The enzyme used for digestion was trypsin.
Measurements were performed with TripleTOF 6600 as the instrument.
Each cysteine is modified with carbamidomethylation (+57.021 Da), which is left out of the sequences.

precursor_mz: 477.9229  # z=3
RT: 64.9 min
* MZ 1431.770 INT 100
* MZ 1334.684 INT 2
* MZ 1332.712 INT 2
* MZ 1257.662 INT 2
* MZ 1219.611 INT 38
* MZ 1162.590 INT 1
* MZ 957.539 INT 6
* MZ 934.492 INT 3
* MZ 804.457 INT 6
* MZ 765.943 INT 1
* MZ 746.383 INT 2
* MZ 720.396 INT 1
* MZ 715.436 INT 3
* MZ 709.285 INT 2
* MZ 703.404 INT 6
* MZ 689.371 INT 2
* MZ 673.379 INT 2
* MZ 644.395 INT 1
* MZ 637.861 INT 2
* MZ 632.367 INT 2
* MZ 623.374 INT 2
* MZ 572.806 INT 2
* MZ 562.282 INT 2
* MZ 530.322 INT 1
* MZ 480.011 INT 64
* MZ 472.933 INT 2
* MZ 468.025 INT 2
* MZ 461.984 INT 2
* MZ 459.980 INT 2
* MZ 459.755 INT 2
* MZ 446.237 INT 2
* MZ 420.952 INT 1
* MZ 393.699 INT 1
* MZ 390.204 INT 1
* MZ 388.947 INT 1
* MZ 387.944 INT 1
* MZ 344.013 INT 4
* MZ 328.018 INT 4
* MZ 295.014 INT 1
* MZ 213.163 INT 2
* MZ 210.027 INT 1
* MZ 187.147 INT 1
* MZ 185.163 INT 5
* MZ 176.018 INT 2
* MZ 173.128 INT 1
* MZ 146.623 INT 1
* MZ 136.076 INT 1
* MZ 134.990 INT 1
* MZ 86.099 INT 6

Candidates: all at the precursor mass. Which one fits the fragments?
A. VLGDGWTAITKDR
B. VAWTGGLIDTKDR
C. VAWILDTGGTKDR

VLGDGWTAITKDR, candidate A. Matches among the b and y ions: 8 for A, 2 for B and 2 for C.

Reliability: confident
Ion assignments: 86.099 Imm-L/I | 185.163 a2 | 213.163 b2 | 632.367 y5 | 703.404 y6 | 804.457 y7 | 1162.590 y10 | 1219.611 y11 | 1257.662 b12 | 1332.712 y12 | 1431.770 precursor